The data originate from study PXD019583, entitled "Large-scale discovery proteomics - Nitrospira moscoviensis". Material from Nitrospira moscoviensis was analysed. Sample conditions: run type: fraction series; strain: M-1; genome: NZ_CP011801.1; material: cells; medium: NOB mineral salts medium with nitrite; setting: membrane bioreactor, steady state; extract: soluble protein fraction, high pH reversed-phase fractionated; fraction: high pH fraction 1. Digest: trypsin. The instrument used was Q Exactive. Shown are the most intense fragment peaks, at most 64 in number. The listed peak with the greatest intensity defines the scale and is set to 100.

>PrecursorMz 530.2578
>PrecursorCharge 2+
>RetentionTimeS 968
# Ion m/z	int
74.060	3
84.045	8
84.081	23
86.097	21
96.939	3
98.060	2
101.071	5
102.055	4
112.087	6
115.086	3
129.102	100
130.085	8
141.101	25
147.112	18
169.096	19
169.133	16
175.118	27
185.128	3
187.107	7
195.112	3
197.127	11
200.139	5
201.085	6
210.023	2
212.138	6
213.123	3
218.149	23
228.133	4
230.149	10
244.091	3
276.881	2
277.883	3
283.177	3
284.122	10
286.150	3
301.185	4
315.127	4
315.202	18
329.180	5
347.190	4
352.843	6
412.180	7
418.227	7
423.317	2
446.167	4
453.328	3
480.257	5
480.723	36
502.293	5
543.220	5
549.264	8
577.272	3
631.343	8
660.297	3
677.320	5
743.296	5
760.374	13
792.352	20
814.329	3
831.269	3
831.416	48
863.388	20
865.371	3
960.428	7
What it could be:
  VPADQMAEAK (confidence 99%)
Mods: none | Molecular formula: C44H74N12O16S | Precursor error: -5.3 ppm | Share of listed intensity explained: 54% | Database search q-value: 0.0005 | From protein: Putative Monoheme cytochrome c (NITMOv2_3685, A0A0K2GHH6) | Location: 34-43 | Organism: Nitrospira moscoviensis
Peak labels:
147.112 y1 +K
218.149 y2 +A
347.190 y3 +E
418.227 y4 +A
549.264 y5 +M
677.320 y6 +Q
792.352 y7 +D
863.388 y8 +A
480.723 y9++ +P
197.127 b2 +VP
129.102 y1-H2O
130.085 y1-NH3
200.139 y2-H2O
329.180 y3-H2O
660.297 y6-NH3
169.133 a2
284.122 int(PAD)
315.127 int(ADQ)
412.180 int(PADQ)
446.167 int(ADQM)
543.220 int(PADQM)
84.045 imm(E-H2O)
84.081 imm(K-NH3)
101.071 imm(Q)
102.055 imm(E)
Apparently also in the isolation window: TKAEELVDR, charge 2, m/z 530.78; its peaks: y1 175.118, b2 230.149, b3 301.185, y4 502.293, y6 760.374, y7 831.416